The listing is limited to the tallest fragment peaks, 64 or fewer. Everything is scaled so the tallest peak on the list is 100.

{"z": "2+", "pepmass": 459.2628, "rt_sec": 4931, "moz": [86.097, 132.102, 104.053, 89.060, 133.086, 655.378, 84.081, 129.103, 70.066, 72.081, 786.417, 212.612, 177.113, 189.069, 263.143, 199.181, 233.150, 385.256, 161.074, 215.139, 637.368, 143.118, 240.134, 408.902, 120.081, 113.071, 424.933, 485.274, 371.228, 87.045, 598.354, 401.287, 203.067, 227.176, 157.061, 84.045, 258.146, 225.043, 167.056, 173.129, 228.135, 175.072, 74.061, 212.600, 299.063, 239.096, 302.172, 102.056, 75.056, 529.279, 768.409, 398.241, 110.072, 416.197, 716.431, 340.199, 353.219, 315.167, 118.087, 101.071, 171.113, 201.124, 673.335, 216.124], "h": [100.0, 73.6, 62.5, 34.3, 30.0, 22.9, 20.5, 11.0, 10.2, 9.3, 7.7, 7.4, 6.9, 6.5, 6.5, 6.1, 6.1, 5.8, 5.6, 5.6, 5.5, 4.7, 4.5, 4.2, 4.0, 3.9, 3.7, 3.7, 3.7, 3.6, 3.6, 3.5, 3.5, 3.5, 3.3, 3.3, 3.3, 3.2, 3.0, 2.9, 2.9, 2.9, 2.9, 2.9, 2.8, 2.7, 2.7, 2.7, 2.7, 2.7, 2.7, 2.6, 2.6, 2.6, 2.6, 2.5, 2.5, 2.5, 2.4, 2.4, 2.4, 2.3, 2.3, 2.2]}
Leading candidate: KELGGLGML - 99%
PTMs: none
Elemental formula: C40H72N10O12S
Matched intensity: 61%
Bond coverage: 6 of 8
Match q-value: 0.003
Protein: Pre-mRNA-processing-splicing factor 8 (PRPF8, Q6P2Q9)
Location: 1320-1328
Precursor neutral mass: 916.511 Da
Order not shown by the fragments: K1-E2
Assigned peaks:
86.097,L/I immonium
132.102,y1
104.053,M immonium
655.378,b7
84.081,K-17 immonium
786.417,b8
189.069,internal-GM
263.143,y2
161.074,internal-GM-28
637.368,b7-18
143.118,internal-LG-28
240.134,b2-18
485.274,b5
371.228,b3
598.354,b6
84.045,E-18 immonium
258.146,b2
228.135,internal-LGG
102.056,E immonium
768.409,b8-18
353.219,b3-18
171.113,internal-LG

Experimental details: The specimen is from Homo sapiens. Sample details: strain: HAP1; material: cultured cells; extract: HLA class I immunopeptides (W6/32 immunoprecipitation). Data were acquired on peptides that had not been treated with a protease. Fragmentation was carried out by HCD, with Q Exactive HF as the instrument.